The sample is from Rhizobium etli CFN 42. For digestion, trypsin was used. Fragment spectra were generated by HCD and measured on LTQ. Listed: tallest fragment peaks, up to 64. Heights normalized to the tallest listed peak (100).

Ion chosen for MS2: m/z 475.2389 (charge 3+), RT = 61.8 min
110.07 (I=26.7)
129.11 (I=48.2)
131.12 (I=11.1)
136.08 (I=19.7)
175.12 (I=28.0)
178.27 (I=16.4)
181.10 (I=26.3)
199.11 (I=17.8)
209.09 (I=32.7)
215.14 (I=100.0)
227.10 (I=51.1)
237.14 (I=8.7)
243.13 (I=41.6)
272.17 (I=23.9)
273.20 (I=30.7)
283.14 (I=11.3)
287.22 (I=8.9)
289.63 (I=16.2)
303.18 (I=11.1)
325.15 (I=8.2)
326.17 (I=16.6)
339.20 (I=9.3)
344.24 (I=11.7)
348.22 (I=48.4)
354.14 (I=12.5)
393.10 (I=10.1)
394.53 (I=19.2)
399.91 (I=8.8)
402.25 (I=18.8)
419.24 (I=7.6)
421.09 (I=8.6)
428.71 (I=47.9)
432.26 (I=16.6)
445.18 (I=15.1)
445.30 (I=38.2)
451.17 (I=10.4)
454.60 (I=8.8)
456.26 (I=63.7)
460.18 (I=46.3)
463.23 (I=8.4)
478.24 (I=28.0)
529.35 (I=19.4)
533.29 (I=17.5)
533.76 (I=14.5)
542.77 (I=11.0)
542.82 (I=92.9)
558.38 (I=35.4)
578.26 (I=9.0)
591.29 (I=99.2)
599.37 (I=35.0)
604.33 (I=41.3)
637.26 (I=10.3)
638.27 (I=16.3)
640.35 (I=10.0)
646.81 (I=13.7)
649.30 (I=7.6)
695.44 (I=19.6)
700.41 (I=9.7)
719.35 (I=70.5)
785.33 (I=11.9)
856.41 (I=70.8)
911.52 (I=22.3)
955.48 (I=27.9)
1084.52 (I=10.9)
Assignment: LEPEVHDAMVQR
Probability: 0.99
Modifications: none
Molecular formula: C60H98N18O20S
Explained intensity: 51%
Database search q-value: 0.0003
Neutral mass: 1422.695 Da
Explained peaks:
imm H: 110.07
y1+: 175.12
internal-EP-CO: 199.11
internal-EP-H2O: 209.09
a2+: 215.14
internal-EP: 227.10
internal-VH: 237.14
b2+: 243.13
y2+: 303.18
internal-PEV: 326.17
y10+++: 394.53
y3+: 402.25
y7++: 428.71
internal-PEVH: 463.23
y8++: 478.24
y4+: 533.29
y9-H2O++: 533.76
y9++: 542.77
internal-PEVHD: 578.26
y10++: 591.29
y5+: 604.33
y11-H2O++: 646.81
internal-PEVHDA: 649.30
y6+: 719.35
y7+: 856.41
y8+: 955.48
y9+: 1084.52